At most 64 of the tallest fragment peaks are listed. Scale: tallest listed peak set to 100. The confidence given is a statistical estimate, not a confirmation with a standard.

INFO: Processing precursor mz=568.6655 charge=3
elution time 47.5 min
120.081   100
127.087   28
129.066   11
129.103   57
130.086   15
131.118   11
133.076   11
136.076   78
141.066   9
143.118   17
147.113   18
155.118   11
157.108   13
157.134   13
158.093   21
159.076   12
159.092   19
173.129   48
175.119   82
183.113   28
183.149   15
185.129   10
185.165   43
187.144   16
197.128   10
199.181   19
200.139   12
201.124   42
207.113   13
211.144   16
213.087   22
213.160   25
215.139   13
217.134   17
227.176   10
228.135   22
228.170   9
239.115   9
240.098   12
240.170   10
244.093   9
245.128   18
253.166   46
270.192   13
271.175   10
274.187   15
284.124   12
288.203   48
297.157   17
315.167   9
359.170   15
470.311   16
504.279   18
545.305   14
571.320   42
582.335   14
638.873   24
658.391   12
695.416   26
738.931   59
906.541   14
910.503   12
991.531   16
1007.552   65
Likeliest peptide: GGLSLIRPPLEPE(+57.02)IR
Reliability: moderate
Precursor neutral mass: 1702.975 Da
Fragment annotation:
ion	m/z
y1	175.119
y2	288.203
y4	571.320
y7	910.503
y8	1007.552
y8 2+	504.279
y9 2+	582.335
y10 2+	638.873
y11 2+	695.416
y12 2+	738.931
b3	228.135
b4	315.167
y1-H2O	157.108
y1-NH3	158.093
y2-H2O	270.192
y2-NH3	271.175
b4-H2O	297.157
a3	200.139
int SLIR	470.311

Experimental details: The sample was digested using trypsin. The fragments were produced by HCD.